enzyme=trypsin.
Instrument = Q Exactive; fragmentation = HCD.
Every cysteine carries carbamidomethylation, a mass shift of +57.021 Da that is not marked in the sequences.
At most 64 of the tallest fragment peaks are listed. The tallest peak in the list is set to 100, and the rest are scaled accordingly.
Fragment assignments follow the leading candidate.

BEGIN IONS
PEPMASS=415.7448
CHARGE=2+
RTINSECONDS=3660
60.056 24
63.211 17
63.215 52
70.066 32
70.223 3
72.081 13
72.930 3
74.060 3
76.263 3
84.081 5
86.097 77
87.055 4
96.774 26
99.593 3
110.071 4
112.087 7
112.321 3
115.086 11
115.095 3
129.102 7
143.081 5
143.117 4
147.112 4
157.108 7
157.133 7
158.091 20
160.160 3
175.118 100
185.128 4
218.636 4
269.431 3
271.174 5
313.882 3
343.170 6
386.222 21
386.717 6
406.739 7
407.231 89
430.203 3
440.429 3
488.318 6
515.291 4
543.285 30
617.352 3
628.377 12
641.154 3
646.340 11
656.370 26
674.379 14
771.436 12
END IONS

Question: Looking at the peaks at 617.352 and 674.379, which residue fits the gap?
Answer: The spacing of 57.027 matches glycine (G), whose residue mass is 57.021.

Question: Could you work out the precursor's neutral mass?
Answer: 829.475 Da, the result of (m/z minus 1.00728) times 2.

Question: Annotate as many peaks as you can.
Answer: 175.118 (y1 +R), 488.318 (y4 +SLI), 617.352 (y5 +E), 674.379 (y6 +G), 343.170 (b3 +RGE), 430.203 (b4 +S), 543.285 (b5 +L), 656.370 (b6 +I), 157.108 (y1-H2O), 158.091 (y1-NH3), 271.174 (y2-NH3), 515.291 (a5), 628.377 (a6), 406.739 (precursor-H2O++), 407.231 (precursor-NH3++), 86.097 (immonium L/I), 112.087 (immonium R-NH3)

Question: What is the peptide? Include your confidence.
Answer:
1. RGESLIR, very strong, 99%

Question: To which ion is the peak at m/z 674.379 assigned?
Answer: The peak at m/z 674.379 belongs to y6, i.e. the last 6 residues (GESLIR), charge 1+.

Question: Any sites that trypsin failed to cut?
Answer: 1 missed: after R1.

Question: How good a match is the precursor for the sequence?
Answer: Computed m/z 415.7458, giving -2.3 ppm error.

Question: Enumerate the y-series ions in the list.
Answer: y1, y4, y5 and y6.